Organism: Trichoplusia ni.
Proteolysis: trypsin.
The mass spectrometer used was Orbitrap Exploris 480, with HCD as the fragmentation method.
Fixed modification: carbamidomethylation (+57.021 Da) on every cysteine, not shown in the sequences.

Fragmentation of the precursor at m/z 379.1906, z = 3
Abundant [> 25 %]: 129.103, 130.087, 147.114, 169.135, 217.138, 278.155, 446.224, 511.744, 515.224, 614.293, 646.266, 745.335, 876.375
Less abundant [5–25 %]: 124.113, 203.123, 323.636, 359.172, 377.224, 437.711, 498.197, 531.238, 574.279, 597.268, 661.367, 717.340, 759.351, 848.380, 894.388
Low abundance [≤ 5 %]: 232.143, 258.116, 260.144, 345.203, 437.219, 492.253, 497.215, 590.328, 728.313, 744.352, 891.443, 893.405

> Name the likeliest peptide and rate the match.
LMQRDDVMK (99%)

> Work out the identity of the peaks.
y1-H2O 129.103
y1-NH3 130.087
y1 147.114
a2 217.138
y2-H2O 260.144
y2 278.155
y3 377.224
y7-H2O++ 437.219
y7-NH3++ 437.711
y7++ 446.224
y4 492.253
y8++ 511.744
int. QRDD 515.224
int. MQRD 531.238
b6 759.351
y7 891.443

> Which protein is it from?
Eukaryotic translation initiation factor 3 subunit E (LOC113502235, A0A7E5WFR3), residues 97 to 105.

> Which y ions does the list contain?
y1, y2, y3, y4, y7 and y8.